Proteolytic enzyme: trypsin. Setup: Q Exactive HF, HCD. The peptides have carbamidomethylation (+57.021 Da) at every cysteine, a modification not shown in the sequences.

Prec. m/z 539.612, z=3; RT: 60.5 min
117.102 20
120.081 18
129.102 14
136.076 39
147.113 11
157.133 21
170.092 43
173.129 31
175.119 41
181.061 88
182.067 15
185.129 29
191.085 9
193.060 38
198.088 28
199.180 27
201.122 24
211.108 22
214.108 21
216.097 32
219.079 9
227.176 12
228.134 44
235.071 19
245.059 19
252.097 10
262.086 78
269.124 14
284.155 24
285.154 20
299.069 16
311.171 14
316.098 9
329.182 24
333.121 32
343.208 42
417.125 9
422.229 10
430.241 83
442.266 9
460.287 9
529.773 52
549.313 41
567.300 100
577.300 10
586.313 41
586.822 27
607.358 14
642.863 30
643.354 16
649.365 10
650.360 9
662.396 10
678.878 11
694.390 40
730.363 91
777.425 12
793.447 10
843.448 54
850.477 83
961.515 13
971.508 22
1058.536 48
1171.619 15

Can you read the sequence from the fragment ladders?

The neutral mass is 1615.814 Da for the 3+ precursor at m/z 539.612.

Reading the y ions from the C-terminus, with water plus a proton (19.018) as the start:
y1 175.119: +156.101 = R
y3 343.208: +168.089 = perhaps A + P (order unknown)
y4 430.241: +87.033 = S
y5 567.300: +137.059 = H
y6 730.363: +163.063 = Y
y7 843.448: +113.085 = L/I
y8 971.508: +128.060 = Q
y9 1058.536: +87.028 = S
y10 1171.619: +113.083 = L/I
From: last y ion; to: whole peptide (MH+); difference: 445.20 = an unassigned stretch

The b ladder begins at 1.007 (a proton) and is read from the N-terminus:
b2 262.086: +261.079 = perhaps C(+57.02) + T, or M(+15.99) + N (order unknown)
b3 333.121: +71.035 = A

Between the cleavages of b 333.121 and y 1171.619, by the precursor mass: 113.09 = L/I

Reading, N- to C-terminus: (261.079 Da)ALLSQLYHS(168.089 Da)R (unresolved stretches are given as masses). I and L are not distinguished.

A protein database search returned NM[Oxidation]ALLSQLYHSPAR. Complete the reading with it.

Gap 261.079 -> NM[Oxidation] (261.078)
Gap 168.089 -> PA (168.090)
The whole peptide comes to 1615.814 Da, against 1615.814 measured.

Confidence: 0.99
Interpreted peaks: 136.076 [Y immonium], 157.133 [AL-CO internal], 173.129 [LS-CO internal], 175.119 [y1], 185.129 [AL internal], 191.085 [M[Oxidation]A-CO internal], 198.088 [b2-CH4SO], 199.180 [LL-CO internal], 201.122 [LS internal], 216.097 [SQ internal], 219.079 [M[Oxidation]A internal], 227.176 [LL internal], 245.059 [b2-NH3], 262.086 [b2], 269.124 [b3-CH4SO], 284.155 [y5^2], 311.171 [LSQ-H2O internal], 316.098 [b3-NH3], 329.182 [LSQ internal], 333.121 [b3], 343.208 [y3], 422.229 [y7^2], 430.241 [y4], 442.266 [LLSQ internal], 529.773 [y9^2], 567.300 [y5], 586.313 [y10^2], 642.863 [y11^2], 730.363 [y6], 843.448 [y7], 971.508 [y8], 1058.536 [y9], 1171.619 [y10]